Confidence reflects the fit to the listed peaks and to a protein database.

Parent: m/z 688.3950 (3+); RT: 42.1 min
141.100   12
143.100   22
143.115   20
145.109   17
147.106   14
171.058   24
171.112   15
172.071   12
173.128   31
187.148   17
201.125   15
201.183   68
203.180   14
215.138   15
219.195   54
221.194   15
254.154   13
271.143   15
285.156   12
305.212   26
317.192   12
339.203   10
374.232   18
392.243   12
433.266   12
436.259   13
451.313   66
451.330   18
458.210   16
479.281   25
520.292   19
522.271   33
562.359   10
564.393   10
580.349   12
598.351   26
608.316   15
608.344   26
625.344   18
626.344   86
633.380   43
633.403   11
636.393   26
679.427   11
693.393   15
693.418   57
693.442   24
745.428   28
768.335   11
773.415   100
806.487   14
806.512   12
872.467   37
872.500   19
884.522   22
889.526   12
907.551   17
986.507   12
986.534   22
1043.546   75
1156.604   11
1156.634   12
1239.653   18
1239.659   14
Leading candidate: [+304.2054]-SSFFVNGLTLGGQK[+304.2054] 0.99
Modifications: an iTRAQ 8-plex tag on the N-terminus and an iTRAQ 8-plex tag on K14
Molecular formula: C80[13C]14H151N23[15N]2O26
Calculated mass: 2062.1672 Da
Precursor error: -2.0 ppm
Bonds covered: 12 of 13
Source protein: Profilin-1 (Pfn1, P62962)
Position in protein: 57-70
Protein's organism: Mus musculus
Neutral mass: 2062.163 Da
Annotated peaks:
m/z 451.313: y1+ +K[+304.2054]
m/z 636.393: y3+ +GQ
m/z 693.418: y4+ +G
m/z 806.512: y5+ +L
m/z 907.551: y6+ +T
m/z 392.243: b1+ +[+304.2054]-S
m/z 479.281: b2+ +S
m/z 626.344: b3+ +F
m/z 773.415: b4+ +F
m/z 872.467: b5+ +V
m/z 986.534: b6+ +N
m/z 1043.546: b7+ +G
m/z 1156.634: b8+ +L
m/z 562.359: y2-NH3+
m/z 889.526: y6-H2O+
m/z 608.344: b3-H2O+
m/z 1239.659: b9-H2O+
m/z 598.351: a3+
m/z 171.112: int. GL
m/z 172.071: int. NG
m/z 215.138: int. LT
m/z 285.156: int. NGL
m/z 305.212: intact tag

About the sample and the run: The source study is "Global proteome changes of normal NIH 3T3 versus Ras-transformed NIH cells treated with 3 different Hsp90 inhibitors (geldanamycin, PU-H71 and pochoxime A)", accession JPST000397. The sample analysed here came from Mus musculus. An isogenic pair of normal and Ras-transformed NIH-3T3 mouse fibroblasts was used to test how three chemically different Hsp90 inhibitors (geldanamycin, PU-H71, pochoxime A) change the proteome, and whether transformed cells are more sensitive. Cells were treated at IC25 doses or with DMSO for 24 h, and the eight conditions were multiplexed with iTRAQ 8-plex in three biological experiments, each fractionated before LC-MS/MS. The sample: material: cultured fibroblast cells; time: 24 h treatment; medium: DMEM with 10% fetal bovine serum; mixed in run: normal NIH-3T3 and Ras-transformed NIH-3T3 cells treated with vehicle (DMSO), geldanamycin, PU-H71 or pochoxime A. Enzyme: trypsin. Spectra were acquired on TripleTOF 5600.